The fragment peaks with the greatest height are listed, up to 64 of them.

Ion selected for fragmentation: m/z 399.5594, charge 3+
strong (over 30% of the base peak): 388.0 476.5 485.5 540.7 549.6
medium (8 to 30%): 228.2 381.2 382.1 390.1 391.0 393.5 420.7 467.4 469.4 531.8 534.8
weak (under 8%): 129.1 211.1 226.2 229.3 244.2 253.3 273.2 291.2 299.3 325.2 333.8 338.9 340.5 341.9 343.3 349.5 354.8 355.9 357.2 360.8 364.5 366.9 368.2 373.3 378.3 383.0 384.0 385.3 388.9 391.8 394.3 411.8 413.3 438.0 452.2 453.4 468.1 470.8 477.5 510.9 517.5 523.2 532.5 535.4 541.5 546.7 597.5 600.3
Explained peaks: 244.2 y2 | 469.4 y4 | 597.5 y5 | 420.7 y8++ | 485.5 y9++ | 549.6 y10++ | 228.2 b2 | 357.2 b3 | 600.3 b6
Top candidate: VQEGADKPKPK
Confidence: confident, 99%
PTMs: none; Calculated monoisotopic mass: 1195.6561 Da; Precursor mass error: +0.2 ppm; Bonds covered: 6 of 10; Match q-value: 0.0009; Observed mass: 1195.656 Da; Order taken from the database: G4-D6, P8-K9, P10-K11

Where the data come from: Species listed for the study: Bathymodiolus thermophilus and Bathymodiolus azoricus. Enzyme: trypsin. Fragment masses are of low resolution, good to about 0.5 m/z.